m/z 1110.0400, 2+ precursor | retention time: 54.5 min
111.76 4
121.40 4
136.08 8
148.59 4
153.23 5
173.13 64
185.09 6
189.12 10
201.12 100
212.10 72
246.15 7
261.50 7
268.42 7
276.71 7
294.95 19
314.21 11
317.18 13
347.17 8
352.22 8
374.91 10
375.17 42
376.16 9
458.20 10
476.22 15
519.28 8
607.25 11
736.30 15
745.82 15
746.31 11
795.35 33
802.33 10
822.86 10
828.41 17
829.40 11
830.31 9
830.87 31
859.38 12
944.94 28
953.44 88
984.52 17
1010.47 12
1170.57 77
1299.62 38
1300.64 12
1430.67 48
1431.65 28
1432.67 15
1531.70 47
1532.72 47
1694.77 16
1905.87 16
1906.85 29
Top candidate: SLLPNYTMEGERPEEGVAGGL
Confidence: 99%
Elemental formula: C95H151N25O34S
Theoretical neutral mass: 2218.0576 Da
Mass error: +3.5 ppm
Bond coverage: 12 of 20
Source protein: Ribosome quality control complex subunit TCF25 (TCF25, Q9BQ70)
Protein positions: 616-636
Taxon: Homo sapiens
Stretches of unproven order: S1-L2, P4-N5, G10-E11, P13-V17, G20-L21
Explained peaks:
136.08 immonium Y
173.13 a2+
189.12 y2+
201.12 b2+
212.10 int PN
246.15 y3+
314.21 b3+
317.18 y4+
375.17 int PNY
476.22 int PNYT
607.25 int PNYTM
736.30 int PNYTME
828.41 y9+
944.94 y18-NH3++
953.44 y18++
984.52 y10+
1170.57 y12+
1299.62 y13+
1430.67 y14+
1531.70 y15+
1694.77 y16+
1905.87 y18+

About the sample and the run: The sample under study is from Homo sapiens. The data were collected using HCD fragmentation.